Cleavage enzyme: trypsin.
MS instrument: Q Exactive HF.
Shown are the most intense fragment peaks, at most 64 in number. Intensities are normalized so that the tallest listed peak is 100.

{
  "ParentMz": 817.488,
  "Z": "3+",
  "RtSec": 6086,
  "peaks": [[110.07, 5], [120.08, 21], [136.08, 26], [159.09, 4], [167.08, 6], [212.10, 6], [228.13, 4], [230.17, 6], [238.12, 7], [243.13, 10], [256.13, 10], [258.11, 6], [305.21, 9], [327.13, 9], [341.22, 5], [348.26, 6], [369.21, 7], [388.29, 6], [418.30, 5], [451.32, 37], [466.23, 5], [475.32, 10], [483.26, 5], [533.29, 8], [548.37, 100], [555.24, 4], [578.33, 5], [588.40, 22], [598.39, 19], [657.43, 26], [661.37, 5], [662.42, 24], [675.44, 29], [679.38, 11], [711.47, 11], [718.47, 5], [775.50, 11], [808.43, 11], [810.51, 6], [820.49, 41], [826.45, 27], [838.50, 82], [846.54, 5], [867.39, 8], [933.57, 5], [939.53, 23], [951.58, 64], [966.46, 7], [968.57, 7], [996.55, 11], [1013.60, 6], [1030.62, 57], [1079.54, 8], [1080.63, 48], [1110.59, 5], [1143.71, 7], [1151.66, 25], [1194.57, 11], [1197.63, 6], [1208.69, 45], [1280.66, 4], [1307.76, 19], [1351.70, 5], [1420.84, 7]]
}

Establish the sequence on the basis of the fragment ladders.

A neutral mass of 2449.442 Da follows from the precursor at m/z 817.488 with charge 3+.

The y series is read from the C-terminus and starts from water plus a proton (19.018):
y1 451.32: +432.30 = K(+304.21)
y2 548.37: +97.05 = P
y3 662.42: +114.05 = N
y4 775.50: +113.08 = L/I
y5 846.54: +71.04 = A
y6 933.57: +87.03 = S
y7 1030.62: +97.05 = P
y8 1143.71: +113.09 = L/I
Intact peptide (MH+) less the final y ion: 1306.74 = an unassigned stretch

b series (read from the N-terminus; start 1.007, a proton):
b2 475.32: +474.31 = a gap that may be A + V, or G + L/I, after taking off the terminal +304.21 (this step gives no order)
b3 588.40: +113.08 = L/I
b4 675.44: +87.04 = S
b5 838.50: +163.06 = Y
b6 951.58: +113.08 = L/I
b7 1080.63: +129.05 = E
b8 1151.66: +71.03 = A
b9 1208.69: +57.03 = G
b10 1307.76: +99.07 = V
b11 1420.84: +113.08 = L/I

That gives [474.31]LSYLEAGVLPSALNPK[TMTpro]; these steps do not settle the rest. Leu and Ile weigh the same, so both are written L.

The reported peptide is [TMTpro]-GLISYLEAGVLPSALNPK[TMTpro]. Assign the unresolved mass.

474.31: [TMTpro]-GL, 474.313 by calculation
Its calculated mass is 2449.444 Da, and the precursor gives 2449.442.

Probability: 0.99
Ions assigned: y1 at 451.32, y2 at 548.37, y3 at 662.42, y4 at 775.50, y5 at 846.54, y6 at 933.57, y7 at 1030.62, y8 at 1143.71, b2 at 475.32, b3 at 588.40, b4 at 675.44, b5 at 838.50, b6 at 951.58, b7 at 1080.63, b8 at 1151.66, b9 at 1208.69, b10 at 1307.76, b11 at 1420.84, y7-NH3 at 1013.60, b4-H2O at 657.43, b5-H2O at 820.49, a5 at 810.51, int. NP at 212.10, int. LN at 228.13, int. PSA-H2O at 238.12, int. LE at 243.13, int. PSA at 256.13, int. EAG at 258.11, int. AGVL at 341.22, int. LPSA at 369.21, int. PSALN at 483.26, imm(Y) at 136.08, intact tag at 305.21